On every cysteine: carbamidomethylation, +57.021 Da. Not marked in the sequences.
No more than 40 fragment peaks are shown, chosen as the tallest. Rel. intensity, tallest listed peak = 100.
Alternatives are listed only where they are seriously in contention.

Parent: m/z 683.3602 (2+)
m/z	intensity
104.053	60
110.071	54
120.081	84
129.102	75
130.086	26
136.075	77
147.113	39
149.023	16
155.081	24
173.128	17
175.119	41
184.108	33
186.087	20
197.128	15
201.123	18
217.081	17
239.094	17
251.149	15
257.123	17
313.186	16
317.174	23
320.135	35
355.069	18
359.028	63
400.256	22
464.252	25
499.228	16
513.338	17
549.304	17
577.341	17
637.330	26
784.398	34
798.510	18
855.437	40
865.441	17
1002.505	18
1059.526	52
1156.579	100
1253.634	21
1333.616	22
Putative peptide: VGMSEATLLGM[+15.9949]LK, 90%
PTMs: oxidation on M11; Formula: C58H104N14O19S2; Error: +1.1 ppm; Matched intensity: 23%; Bond coverage: 3 of 12; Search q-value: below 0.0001; Protein match: 60S acidic ribosomal protein P0 (C4PZS5); Residues: 167-179; Observed mass: 1364.706 Da
Assigned peaks: 104.053 (Imm-M), 129.102 (a2), 130.086 (y1-NH3), 147.113 (y1), 400.256 (y4-CH4SO), 464.252 (y4), 513.338 (y5-CH4SO), 577.341 (y5), 798.510 (y8-CH4SO)

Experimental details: Taxonomy: Schistosoma mansoni. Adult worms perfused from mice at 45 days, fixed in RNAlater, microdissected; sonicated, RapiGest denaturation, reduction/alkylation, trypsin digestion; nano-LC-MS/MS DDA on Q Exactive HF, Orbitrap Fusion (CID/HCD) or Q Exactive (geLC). Protein digestion was performed with trypsin.